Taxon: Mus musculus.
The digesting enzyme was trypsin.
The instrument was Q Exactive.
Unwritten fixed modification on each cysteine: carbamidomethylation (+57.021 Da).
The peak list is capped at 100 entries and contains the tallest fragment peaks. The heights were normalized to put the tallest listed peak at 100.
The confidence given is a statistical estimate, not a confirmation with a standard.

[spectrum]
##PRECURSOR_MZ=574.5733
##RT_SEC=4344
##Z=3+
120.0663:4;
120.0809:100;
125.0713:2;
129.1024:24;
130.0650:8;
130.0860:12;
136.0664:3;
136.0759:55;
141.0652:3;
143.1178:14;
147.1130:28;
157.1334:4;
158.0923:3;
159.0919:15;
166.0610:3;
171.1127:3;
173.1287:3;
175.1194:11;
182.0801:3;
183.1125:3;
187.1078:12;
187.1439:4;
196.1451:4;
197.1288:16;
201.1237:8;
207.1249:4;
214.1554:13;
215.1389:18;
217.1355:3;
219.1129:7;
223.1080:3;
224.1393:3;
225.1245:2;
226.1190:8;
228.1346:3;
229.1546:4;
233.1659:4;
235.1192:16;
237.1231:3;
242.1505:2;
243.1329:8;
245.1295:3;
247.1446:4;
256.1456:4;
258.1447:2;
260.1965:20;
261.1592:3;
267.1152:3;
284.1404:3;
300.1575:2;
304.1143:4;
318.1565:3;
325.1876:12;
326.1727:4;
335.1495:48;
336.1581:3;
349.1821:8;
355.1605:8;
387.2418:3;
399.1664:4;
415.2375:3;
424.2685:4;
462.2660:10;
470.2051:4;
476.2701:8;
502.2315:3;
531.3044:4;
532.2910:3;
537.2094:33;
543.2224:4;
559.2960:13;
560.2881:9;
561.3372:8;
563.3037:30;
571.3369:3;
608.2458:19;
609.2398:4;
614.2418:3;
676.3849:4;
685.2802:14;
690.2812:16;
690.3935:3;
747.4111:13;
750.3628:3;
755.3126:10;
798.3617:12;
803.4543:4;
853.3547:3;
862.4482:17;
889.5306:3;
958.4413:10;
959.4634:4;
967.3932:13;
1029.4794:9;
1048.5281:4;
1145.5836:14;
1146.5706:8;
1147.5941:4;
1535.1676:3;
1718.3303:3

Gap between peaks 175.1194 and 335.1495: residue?
The step is 160.0301; cysteine (C) with carbamidomethylation has residue mass 160.0306 and matches it.

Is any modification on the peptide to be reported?
The answer is no.

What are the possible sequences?
FPGLCDYNFASDCR - high, 99%

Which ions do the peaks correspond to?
{"y1": 175.1194, "y2": 335.1495, "y4": 537.2094, "y5": 608.2458, "y6": 755.3126, "b2": 245.1295, "b4": 415.2375, "b6": 690.2812, "b7": 853.3547, "b8": 967.3932, "y1-17": 158.0923, "b3-18": 284.1404, "a2": 217.1355, "a4": 387.2418, "int. PGLCD": 543.2224, "imm F": 120.0809, "imm Y": 136.0759}